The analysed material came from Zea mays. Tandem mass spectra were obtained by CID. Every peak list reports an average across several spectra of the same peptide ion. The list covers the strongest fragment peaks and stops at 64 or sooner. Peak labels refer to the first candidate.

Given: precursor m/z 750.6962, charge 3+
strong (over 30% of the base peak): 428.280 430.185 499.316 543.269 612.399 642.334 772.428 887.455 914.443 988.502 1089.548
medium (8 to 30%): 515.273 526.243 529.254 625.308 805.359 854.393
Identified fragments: 428.280 y4 | 543.269 b5 | 887.455 y8 | 430.185 b4 | 499.316 y5 | 642.334 b6 | 988.502 y9 | 772.428 y7 | 612.399 y6 | 1089.548 y10 | 914.443 b9 | 515.273 a5 | 526.243 b5-NH3 | 854.393 y16^2
Proposed peptides:
1. SDINIVSNASC(cam)TTN(deam)C(cam)LAPLAK (very strong)
Modifications: carbamidomethylation on C11, deamidation on N14 and carbamidomethylation on C15
Cleavages seen: 11 of 20
Protein match: Glyceraldehyde-3-phosphate dehydrogenase 3, cytosolic (GAPC3, Q43247)
Position in protein: 144-164
Species: Zea mays